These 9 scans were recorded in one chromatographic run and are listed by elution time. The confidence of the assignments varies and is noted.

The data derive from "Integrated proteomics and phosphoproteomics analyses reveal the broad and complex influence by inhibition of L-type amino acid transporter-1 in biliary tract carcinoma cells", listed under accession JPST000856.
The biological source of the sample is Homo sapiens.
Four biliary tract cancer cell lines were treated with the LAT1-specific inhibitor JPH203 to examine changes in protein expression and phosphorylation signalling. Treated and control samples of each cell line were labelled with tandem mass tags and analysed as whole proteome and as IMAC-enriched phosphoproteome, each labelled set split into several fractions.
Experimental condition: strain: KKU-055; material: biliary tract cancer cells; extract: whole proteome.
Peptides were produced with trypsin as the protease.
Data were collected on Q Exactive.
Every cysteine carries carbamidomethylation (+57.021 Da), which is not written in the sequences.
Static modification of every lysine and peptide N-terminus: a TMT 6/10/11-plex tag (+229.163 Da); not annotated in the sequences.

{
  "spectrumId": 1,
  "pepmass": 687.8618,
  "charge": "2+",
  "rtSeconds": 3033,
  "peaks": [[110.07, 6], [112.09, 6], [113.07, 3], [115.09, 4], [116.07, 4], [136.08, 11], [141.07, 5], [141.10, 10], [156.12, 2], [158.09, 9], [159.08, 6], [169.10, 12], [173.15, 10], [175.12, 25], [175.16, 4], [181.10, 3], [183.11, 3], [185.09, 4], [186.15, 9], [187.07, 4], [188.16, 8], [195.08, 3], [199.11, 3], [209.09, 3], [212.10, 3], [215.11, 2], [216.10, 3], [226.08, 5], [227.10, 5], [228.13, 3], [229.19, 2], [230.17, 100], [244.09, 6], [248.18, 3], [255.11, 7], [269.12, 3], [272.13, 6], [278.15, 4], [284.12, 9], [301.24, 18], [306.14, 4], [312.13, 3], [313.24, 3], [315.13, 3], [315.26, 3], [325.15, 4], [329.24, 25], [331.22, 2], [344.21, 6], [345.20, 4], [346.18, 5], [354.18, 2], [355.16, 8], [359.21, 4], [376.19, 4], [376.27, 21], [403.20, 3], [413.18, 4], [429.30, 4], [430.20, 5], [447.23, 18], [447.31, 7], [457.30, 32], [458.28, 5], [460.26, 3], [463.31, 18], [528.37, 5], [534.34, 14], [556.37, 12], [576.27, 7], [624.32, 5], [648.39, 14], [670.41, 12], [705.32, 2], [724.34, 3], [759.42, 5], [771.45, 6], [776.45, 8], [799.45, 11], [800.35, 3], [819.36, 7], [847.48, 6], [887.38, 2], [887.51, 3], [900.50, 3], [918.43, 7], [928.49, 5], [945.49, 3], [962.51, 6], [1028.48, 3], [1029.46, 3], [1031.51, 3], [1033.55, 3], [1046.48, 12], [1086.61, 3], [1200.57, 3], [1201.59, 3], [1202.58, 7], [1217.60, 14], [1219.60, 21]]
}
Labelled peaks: 112.09 (imm. R-NH3) | 158.09 (y1-NH3) | 175.12 (y1) | 230.17 (whole tag) | 272.13 (y2-NH3) | 301.24 (a1) | 329.24 (b1) | 346.18 (y3) | 429.30 (a2) | 430.20 (y4-NH3) | 447.23 (y4) | 457.30 (b2) | 528.37 (a3) | 556.37 (b3) | 576.27 (y5) | 670.41 (b4) | 705.32 (y6) | 771.45 (a5) | 799.45 (b5) | 819.36 (y7) | 900.50 (a6) | 918.43 (y8) | 928.49 (b6) | 1028.48 (y9-H2O) | 1029.46 (y9-NH3) | 1046.48 (y9)
Assignment: VQVNEETGNR
Match confidence: secure

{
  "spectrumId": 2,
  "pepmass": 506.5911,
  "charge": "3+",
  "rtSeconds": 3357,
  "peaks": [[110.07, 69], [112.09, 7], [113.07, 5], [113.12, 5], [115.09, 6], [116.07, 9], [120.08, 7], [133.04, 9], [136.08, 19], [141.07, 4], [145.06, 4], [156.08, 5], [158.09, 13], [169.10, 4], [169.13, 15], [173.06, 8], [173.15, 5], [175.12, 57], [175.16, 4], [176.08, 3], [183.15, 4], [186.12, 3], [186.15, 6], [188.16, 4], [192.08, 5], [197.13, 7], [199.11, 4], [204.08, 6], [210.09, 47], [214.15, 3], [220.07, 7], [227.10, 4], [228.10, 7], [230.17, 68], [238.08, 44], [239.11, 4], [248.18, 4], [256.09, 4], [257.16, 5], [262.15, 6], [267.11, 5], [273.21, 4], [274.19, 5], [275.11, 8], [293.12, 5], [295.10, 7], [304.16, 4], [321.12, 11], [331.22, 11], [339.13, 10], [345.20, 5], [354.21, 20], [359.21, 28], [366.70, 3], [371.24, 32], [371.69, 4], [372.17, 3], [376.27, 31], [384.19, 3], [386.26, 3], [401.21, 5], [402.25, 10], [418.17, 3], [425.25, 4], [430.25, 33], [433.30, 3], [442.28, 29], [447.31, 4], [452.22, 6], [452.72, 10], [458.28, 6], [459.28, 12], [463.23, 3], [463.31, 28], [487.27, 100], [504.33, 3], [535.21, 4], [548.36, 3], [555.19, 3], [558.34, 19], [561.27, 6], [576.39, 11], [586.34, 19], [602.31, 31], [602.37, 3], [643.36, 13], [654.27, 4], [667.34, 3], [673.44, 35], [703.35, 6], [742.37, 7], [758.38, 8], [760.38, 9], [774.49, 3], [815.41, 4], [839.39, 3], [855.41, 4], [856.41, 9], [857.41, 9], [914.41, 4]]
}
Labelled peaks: 112.09 (imm. R-NH3) | 133.04 (imm. C(cam)) | 158.09 (y1-NH3) | 175.12 (y1) | 186.12 (y3 2+) | 230.17 (whole tag) | 257.16 (y2-NH3) | 274.19 (y2) | 331.22 (a1) | 354.21 (y3-NH3) | 359.21 (b1) | 371.24 (y3) | 371.69 (y7-H2O 2+) | 402.25 (a2) | 425.25 (y4-NH3) | 430.25 (b2) | 442.28 (y4) | 459.28 (a3) | 487.27 (b3) | 558.34 (a4) | 586.34 (b4) | 602.31 (y5) | 643.36 (b5) | 703.35 (y6) | 742.37 (y7-H2O) | 758.38 (b6) | 760.38 (y7) | 815.41 (b7) | 914.41 (y9-H2O)
Assignment: EAGVGN[Deamidated]GTCAPVR
Match confidence: secure

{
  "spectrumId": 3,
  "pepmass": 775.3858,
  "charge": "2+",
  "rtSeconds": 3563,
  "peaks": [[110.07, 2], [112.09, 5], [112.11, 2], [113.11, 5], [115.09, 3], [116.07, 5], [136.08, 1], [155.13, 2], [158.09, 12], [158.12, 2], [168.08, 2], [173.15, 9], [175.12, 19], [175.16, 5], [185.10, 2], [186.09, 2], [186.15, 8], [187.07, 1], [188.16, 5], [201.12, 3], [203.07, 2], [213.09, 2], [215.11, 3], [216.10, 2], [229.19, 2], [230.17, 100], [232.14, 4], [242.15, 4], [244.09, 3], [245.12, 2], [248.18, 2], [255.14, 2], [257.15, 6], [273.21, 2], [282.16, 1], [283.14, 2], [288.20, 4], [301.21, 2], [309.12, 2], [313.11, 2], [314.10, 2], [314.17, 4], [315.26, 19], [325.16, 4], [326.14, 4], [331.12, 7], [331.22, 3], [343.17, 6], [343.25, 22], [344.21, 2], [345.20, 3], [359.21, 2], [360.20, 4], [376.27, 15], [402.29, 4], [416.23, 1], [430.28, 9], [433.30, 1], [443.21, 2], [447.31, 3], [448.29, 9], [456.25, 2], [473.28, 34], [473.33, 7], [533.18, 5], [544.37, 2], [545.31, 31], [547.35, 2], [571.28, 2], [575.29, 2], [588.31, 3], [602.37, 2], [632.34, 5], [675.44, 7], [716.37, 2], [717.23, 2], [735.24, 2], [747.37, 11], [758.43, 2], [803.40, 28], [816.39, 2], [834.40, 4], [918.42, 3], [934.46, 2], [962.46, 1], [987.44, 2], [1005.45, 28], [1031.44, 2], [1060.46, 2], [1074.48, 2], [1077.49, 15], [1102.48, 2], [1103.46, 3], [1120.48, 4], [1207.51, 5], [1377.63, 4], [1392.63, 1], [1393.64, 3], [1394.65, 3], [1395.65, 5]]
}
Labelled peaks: 112.09 (imm. R-NH3) | 158.09 (y1-NH3) | 175.12 (y1) | 186.09 (internal QG) | 203.07 (internal SN[Deamidated]) | 215.11 (y2-NH3) | 216.10 (internal SQ) | 230.17 (whole tag) | 232.14 (y2) | 242.15 (internal IQ) | 244.09 (internal QD) | 313.11 (internal DSQ-H2O) | 315.26 (a1) | 331.12 (internal DSQ) | 343.17 (y3-NH3) | 343.25 (b1) | 360.20 (y3) | 402.29 (a2) | 430.28 (b2) | 456.25 (y4-NH3) | 473.28 (y4) | 545.31 (b3) | 571.28 (y5-NH3) | 588.31 (y5) | 632.34 (b4) | 716.37 (y6) | 747.37 (b5) | 803.40 (y7) | 816.39 (b6-H2O) | 834.40 (b6) | 918.42 (y8) | 934.46 (a7) | 962.46 (b7) | 987.44 (y9-H2O) | 1005.45 (y9) | 1060.46 (b8-NH3) | 1077.49 (b8) | 1102.48 (y10-H2O) | 1103.46 (y10-NH3) | 1120.48 (y10) | 1207.51 (y11)
Assignment: LSN[Deamidated]SDSQDIQGR
Match confidence: secure

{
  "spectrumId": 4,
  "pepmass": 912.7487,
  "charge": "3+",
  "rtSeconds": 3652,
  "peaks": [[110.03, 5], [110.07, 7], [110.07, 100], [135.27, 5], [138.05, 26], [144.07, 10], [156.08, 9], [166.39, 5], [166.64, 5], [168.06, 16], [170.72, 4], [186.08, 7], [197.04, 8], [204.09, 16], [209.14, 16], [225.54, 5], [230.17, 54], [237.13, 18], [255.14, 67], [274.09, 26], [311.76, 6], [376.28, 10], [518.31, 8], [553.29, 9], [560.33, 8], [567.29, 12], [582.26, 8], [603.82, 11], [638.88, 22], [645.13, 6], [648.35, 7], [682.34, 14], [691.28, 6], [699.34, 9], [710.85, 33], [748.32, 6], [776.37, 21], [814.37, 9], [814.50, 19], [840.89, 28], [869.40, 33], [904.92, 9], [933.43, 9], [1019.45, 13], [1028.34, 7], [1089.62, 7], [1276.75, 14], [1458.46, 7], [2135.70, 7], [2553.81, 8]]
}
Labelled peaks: 110.07 (imm. H) | 230.17 (whole tag) | 237.13 (y2-H2O) | 255.14 (y2) | 560.33 (b3) | 567.29 (b9 2+) | 682.34 (b11 2+) | 699.34 (y7) | 710.85 (b12 2+) | 776.37 (b13 2+) | 814.37 (y8) | 840.89 (b14 2+) | 869.40 (b15 2+) | 904.92 (b16 2+) | 933.43 (b17 2+) | 1019.45 (b19 2+)
Assignment: SSRPSSSQSTEGMEGAGGN[Deamidated]GSSNVHV
Match confidence: probable

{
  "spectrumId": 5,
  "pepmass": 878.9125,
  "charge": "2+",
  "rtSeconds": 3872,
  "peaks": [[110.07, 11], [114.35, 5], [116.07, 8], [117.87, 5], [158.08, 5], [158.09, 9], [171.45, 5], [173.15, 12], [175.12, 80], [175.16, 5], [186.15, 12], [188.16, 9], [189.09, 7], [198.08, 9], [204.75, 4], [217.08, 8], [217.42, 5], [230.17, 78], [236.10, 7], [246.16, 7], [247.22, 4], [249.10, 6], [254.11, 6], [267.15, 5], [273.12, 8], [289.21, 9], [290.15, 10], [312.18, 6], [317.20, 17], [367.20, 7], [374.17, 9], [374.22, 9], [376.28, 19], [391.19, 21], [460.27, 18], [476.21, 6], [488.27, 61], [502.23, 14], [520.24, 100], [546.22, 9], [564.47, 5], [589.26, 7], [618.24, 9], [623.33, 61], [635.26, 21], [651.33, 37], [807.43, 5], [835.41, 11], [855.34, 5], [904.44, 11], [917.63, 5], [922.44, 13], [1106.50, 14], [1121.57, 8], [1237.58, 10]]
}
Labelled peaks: 158.09 (y1-NH3) | 175.12 (y1) | 189.09 (internal TD-CO) | 217.08 (internal TD) | 230.17 (whole tag) | 273.12 (y2-NH3) | 289.21 (a1) | 290.15 (y2) | 317.20 (b1) | 374.17 (y3-NH3) | 374.22 (b2) | 391.19 (y3) | 460.27 (a3) | 488.27 (b3) | 502.23 (y4-H2O) | 520.24 (y4) | 618.24 (y5-NH3) | 623.33 (a4) | 635.26 (y5) | 651.33 (b4) | 835.41 (b6) | 904.44 (b7-H2O) | 922.44 (b7) | 1106.50 (y10) | 1237.58 (b10)
Assignment: SGNYPSSLSN[Deamidated]ETDR
Match confidence: secure

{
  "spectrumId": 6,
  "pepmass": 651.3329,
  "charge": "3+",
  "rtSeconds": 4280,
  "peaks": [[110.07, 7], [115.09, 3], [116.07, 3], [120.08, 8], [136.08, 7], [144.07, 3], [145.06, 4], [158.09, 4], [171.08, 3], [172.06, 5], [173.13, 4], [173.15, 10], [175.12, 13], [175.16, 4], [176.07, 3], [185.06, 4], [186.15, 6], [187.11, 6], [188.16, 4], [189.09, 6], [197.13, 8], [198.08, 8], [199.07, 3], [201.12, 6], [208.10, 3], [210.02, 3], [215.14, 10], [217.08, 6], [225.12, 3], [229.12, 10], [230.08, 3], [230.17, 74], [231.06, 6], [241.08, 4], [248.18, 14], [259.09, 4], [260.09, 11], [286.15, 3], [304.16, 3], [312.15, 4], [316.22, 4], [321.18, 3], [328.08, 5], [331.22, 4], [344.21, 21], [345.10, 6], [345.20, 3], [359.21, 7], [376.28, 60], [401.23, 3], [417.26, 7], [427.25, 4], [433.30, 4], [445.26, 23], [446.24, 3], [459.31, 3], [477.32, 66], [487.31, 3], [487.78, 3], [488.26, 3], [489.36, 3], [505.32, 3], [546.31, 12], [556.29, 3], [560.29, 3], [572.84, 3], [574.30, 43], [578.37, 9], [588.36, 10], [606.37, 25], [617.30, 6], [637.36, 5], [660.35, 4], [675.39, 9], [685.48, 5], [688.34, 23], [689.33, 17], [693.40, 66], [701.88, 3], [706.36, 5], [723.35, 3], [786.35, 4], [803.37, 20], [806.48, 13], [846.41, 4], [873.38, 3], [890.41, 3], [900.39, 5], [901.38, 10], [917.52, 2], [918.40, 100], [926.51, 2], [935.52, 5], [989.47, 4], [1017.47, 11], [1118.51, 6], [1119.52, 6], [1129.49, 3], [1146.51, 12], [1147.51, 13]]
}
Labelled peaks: 173.13 (internal IS-CO) | 189.09 (internal SE-CO) | 199.07 (internal SE-H2O) | 201.12 (internal IS) | 217.08 (internal SE) | 229.12 (internal VE) | 230.08 (internal NN[Deamidated]) | 230.17 (whole tag) | 231.06 (internal N[Deamidated]D) | 316.22 (a1) | 344.21 (b1) | 345.10 (internal NN[Deamidated]D) | 376.28 (y1) | 417.26 (a2) | 427.25 (b2-H2O) | 445.26 (b2) | 459.31 (y2-H2O) | 477.32 (y2) | 546.31 (a3) | 556.29 (b3-H2O) | 574.30 (b3) | 588.36 (y3-H2O) | 606.37 (y3) | 660.35 (a4) | 675.39 (y4-H2O) | 688.34 (b4) | 693.40 (y4) | 786.35 (b5-NH3) | 803.37 (b5) | 806.48 (y5) | 890.41 (a6) | 900.39 (b6-H2O) | 901.38 (b6-NH3) | 917.52 (y6-H2O) | 918.40 (b6) | 935.52 (y6) | 989.47 (a7) | 1017.47 (b7) | 1118.51 (a8) | 1119.52 (a8 isotope) | 1146.51 (b8) | 1147.51 (b8 isotope)
Assignment: NTENN[Deamidated]DVEISETK
Match confidence: favoured
Next best: NTEN[Deamidated]NDVEISETK, outside chance

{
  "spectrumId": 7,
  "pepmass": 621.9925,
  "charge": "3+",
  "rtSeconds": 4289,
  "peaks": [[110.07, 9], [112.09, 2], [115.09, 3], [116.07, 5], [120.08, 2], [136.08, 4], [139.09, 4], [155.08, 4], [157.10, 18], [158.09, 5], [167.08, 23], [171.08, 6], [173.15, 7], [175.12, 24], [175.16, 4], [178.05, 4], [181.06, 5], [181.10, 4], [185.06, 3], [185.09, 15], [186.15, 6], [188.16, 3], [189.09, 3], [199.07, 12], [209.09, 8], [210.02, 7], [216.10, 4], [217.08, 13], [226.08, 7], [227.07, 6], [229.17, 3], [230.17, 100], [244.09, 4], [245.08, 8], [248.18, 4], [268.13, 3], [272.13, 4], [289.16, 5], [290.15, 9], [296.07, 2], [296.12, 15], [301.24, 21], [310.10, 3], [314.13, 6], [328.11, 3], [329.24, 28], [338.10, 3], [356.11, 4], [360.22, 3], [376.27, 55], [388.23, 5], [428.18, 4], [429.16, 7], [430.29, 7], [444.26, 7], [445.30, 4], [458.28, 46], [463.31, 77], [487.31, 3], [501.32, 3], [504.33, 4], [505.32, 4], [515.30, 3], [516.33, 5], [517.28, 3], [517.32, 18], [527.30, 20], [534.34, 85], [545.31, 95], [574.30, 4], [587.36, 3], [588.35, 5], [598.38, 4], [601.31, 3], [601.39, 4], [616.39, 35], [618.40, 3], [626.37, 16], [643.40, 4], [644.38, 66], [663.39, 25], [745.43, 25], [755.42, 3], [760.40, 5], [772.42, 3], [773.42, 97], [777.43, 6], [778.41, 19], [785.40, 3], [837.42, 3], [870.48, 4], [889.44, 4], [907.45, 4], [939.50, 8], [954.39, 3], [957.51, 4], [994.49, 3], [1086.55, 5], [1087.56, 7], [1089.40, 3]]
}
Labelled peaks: 157.10 (internal PS-CO) | 167.08 (internal PS-H2O) | 185.09 (internal PS) | 189.09 (internal ES-CO) | 199.07 (internal ES-H2O) | 217.08 (internal ES) | 227.07 (internal EN[Deamidated]-H2O) | 230.17 (whole tag) | 245.08 (internal EN[Deamidated]) | 296.12 (internal EPS-H2O) | 301.24 (a1) | 314.13 (internal EPS) | 329.24 (b1) | 376.27 (y1) | 429.16 (internal PSEN[Deamidated]) | 430.29 (a2) | 445.30 (y2-H2O) | 458.28 (b2) | 463.31 (y2) | 516.33 (y3-H2O) | 517.32 (a3) | 527.30 (b3-H2O) | 534.34 (y3) | 545.31 (b3) | 616.39 (a4) | 626.37 (b4-H2O) | 644.38 (b4) | 663.39 (y4) | 745.43 (a5) | 755.42 (b5-H2O) | 760.40 (y5-H2O) | 773.42 (b5) | 778.41 (y5) | 870.48 (b6) | 889.44 (y6-H2O) | 907.45 (y6) | 939.50 (b7-H2O) | 957.51 (b7) | 994.49 (y7) | 1086.55 (b8)
Assignment: VESVEPSEN[Deamidated]EASK
Match confidence: secure

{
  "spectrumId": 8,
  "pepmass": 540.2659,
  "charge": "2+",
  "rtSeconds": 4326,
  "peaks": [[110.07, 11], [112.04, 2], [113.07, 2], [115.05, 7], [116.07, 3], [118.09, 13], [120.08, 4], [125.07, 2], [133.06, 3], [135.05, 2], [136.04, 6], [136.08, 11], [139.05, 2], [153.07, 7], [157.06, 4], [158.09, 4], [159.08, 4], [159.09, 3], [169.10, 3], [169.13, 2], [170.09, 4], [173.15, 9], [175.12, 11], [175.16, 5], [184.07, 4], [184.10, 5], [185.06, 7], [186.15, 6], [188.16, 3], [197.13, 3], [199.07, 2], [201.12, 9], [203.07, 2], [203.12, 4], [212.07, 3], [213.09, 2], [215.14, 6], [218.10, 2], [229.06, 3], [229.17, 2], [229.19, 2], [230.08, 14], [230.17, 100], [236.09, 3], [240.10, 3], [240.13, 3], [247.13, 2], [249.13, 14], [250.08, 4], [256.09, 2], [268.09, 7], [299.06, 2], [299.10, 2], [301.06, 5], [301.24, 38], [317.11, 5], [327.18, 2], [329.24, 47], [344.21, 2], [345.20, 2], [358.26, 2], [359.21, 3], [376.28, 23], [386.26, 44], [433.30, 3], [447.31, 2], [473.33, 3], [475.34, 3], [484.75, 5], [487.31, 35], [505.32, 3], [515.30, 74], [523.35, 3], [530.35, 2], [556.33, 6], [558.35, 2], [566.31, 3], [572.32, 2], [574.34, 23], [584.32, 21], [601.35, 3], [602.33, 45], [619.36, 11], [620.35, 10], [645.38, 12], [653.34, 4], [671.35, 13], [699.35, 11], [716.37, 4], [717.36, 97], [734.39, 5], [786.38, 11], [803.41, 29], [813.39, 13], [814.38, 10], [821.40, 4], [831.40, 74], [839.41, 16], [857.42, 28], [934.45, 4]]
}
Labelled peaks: 118.09 (y1) | 185.06 (internal SN[Deamidated]-H2O) | 203.07 (internal SN[Deamidated]) | 230.08 (internal N[Deamidated]N) | 230.17 (whole tag) | 249.13 (y2) | 299.10 (internal SN[Deamidated]N-H2O) | 301.24 (a1) | 317.11 (internal SN[Deamidated]N) | 329.24 (b1) | 358.26 (a2) | 386.26 (b2) | 487.31 (a3) | 515.30 (b3) | 574.34 (a4) | 584.32 (b4-H2O) | 602.33 (b4) | 699.35 (b5-H2O) | 717.36 (b5) | 803.41 (a6) | 813.39 (b6-H2O) | 814.38 (b6-NH3) | 831.40 (b6)
Assignment: VGESN[Deamidated]NMV
Match confidence: favoured
Next best: VGESNN[Deamidated]MV, outside chance

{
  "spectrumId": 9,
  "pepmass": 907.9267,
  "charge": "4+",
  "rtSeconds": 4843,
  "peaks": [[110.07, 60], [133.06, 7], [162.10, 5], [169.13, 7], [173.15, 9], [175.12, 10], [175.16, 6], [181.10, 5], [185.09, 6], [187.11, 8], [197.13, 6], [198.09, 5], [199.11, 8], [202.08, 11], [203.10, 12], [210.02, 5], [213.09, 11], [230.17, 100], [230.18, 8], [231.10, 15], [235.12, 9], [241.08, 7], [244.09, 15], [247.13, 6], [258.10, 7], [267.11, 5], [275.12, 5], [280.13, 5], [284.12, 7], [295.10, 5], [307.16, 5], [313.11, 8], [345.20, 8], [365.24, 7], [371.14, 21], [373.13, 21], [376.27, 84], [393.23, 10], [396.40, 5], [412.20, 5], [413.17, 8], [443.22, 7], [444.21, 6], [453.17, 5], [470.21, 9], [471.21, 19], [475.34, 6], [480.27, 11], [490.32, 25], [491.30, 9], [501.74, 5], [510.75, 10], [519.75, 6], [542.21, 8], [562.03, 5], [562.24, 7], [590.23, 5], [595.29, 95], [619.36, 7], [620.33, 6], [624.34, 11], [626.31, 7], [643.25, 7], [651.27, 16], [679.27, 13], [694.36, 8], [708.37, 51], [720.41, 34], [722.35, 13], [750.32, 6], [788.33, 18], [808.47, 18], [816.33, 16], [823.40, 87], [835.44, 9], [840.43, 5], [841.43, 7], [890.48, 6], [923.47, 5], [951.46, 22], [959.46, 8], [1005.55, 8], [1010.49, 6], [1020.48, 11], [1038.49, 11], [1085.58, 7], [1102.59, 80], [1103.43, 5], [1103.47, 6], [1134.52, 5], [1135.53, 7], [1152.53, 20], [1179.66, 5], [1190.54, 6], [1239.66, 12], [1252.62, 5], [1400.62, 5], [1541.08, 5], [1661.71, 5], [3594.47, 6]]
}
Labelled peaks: 110.07 (imm. H) | 169.13 (internal PV-CO) | 181.10 (internal TP-H2O) | 197.13 (internal PV) | 199.11 (internal TP) | 202.08 (internal SN) | 203.10 (internal TE-CO) | 213.09 (internal TE-H2O) | 230.17 (whole tag) | 231.10 (internal TE) | 235.12 (internal HP) | 244.09 (internal DQ) | 247.13 (internal HH-CO) | 267.11 (internal EH) | 275.12 (internal HH) | 284.12 (internal PEG) | 365.24 (a1) | 376.27 (y1) | 393.23 (b1) | 413.17 (internal PEGE) | 453.17 (internal GEEH) | 480.27 (b2) | 490.32 (y2) | 542.21 (internal PEGEE) | 595.29 (b3) | 619.36 (y3) | 620.33 (y9 2+) | 679.27 (internal PEGEEH) | 708.37 (b4) | 720.41 (y4) | 823.40 (b5) | 835.44 (y5) | 923.47 (a6) | 951.46 (b6) | 959.46 (y15 2+) | 1005.55 (y7) | 1020.48 (b7-H2O) | 1038.49 (b7) | 1085.58 (y8-NH3) | 1102.59 (y8) | 1134.52 (b8-H2O) | 1152.53 (b8) | 1239.66 (y9)
Assignment: YSDLDQSNVTEETPEGEEHHPVADTENK
Match confidence: secure